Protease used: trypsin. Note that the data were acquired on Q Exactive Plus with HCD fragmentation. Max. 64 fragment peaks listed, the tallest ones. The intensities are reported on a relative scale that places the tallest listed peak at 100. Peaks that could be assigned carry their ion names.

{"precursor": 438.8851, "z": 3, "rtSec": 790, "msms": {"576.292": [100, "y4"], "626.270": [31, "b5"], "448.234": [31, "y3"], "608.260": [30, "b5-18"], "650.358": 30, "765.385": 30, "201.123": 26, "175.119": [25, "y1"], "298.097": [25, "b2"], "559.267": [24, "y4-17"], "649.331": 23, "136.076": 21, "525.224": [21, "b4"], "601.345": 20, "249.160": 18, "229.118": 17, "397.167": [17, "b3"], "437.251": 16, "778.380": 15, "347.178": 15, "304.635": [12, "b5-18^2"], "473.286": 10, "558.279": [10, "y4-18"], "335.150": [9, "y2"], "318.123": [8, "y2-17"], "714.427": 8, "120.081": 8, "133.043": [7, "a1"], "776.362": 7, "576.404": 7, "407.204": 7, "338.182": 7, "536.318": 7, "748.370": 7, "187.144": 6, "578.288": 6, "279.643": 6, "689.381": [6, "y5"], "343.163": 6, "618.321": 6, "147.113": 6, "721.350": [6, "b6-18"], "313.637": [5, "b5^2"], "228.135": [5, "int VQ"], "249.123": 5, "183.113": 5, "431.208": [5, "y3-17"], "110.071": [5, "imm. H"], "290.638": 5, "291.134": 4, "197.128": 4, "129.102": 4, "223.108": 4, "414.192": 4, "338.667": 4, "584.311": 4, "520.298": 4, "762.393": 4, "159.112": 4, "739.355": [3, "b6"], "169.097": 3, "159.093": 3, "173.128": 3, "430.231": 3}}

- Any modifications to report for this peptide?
  Yes - carbamidomethylation on C1 and carbamidomethylation on C9.

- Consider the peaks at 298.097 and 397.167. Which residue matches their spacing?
  Difference 99.070, in line with valine (V) (residue mass 99.068).

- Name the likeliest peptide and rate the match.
  C(cam)HVQTIQLC(cam)R
P(correct): 0.99

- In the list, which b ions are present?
  b2, b3, b4, b5 and b6.

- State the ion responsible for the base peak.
  The peak at m/z 576.292 is y4: the last 4 residues (QLCR), charge 1+.

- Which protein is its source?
  Pescadillo homolog (PES1, O00541), residues 153 to 162.